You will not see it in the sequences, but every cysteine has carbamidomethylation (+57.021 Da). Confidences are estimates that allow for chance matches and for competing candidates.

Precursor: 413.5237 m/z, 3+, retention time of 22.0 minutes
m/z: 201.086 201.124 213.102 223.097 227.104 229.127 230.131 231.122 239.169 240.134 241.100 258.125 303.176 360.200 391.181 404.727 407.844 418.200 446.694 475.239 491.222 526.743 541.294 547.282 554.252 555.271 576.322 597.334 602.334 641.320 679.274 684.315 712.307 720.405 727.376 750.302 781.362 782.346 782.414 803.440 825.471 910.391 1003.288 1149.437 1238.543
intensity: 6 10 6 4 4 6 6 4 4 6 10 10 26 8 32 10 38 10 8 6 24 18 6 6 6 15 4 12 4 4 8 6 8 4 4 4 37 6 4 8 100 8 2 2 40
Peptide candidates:
1) WAAEPEHDQR, very strong
Chemical formula: C53H75N17O18 | Calculated monoisotopic mass: 1237.5476 Da | Mass error: +1.3 ppm | Explained intensity: 45% | Stretches of unproven order: Q9-R10
What each peak is: 303.176 -> y(2)+, 418.200 -> y(3)+, 555.271 -> y(4)+, 684.315 -> y(5)+, 781.362 -> y(6)+, 391.181 -> y(6)++, 910.391 -> y(7)+, 491.222 -> y(8)++, 526.743 -> y(9)++, 258.125 -> b(2)+, 446.694 -> y(7)-H2O++, 230.131 -> a(2)+, 407.844 -> prec-NH3+++, 201.086 -> internal-AE, 227.104 -> internal-EP

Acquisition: Source species: Oncorhynchus mykiss. Proteolytic enzyme: trypsin. Analysis was carried out on TripleTOF 5600.